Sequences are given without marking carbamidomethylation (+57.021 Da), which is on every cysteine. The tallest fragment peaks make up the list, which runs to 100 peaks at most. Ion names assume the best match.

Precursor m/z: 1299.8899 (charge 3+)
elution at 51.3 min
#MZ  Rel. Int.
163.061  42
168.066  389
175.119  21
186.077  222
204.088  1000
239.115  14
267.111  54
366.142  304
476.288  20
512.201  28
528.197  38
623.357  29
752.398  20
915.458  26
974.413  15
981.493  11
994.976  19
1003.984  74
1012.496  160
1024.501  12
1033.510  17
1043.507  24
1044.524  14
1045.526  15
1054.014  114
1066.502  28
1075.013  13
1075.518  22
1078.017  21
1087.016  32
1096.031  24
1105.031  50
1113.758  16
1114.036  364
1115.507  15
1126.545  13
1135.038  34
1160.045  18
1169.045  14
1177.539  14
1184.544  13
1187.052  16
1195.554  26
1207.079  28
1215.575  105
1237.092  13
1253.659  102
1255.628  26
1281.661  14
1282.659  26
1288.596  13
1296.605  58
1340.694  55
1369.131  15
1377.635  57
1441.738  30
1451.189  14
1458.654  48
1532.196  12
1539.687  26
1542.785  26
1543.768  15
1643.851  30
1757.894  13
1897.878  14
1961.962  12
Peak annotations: 175.119: y1, 476.288: y4, 623.357: y5, 752.398: y6, 915.458: y7, 1043.507: y8, 1253.659: y10, 1340.694: y11, 1441.738: y12, 1542.785: y13, 1643.851: y14, 1757.894: y15, 267.111: b2, 239.115: a2, 168.066: HexNAc-2H2O oxonium, 186.077: HexNAc-H2O oxonium, 204.088: HexNAc oxonium, 366.142: HexHexNAc oxonium, 512.201: HexHexNAcFuc oxonium, 528.197: Hex2HexNAc oxonium, 1012.496: Y0 2+, 1114.036: Y1 2+, 1187.052: Y1+Fuc 2+, 1215.575: Y2 2+, 1288.596: Y2+Fuc 2+, 1296.605: Y3 2+, 1377.635: Y4 2+, 1458.654: Y5 2+
Likeliest peptide: HENTTTSPIQYEFSLTR, glycosylated (about 1874 Da of glycan, composition uncertain), 90%
Precursor neutral mass: 3896.648 Da

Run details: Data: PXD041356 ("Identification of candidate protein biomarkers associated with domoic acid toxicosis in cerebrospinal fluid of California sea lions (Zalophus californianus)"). Sample origin: Zalophus californianus. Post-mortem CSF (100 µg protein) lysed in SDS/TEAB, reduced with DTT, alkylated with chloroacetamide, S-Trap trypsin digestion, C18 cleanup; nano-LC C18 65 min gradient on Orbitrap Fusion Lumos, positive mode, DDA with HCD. The sample: material: cerebrospinal fluid; setting: stranded animals in rehabilitation, collected post-mortem. Digestion of the proteins employed trypsin. Acquisition was done on Orbitrap Fusion Lumos.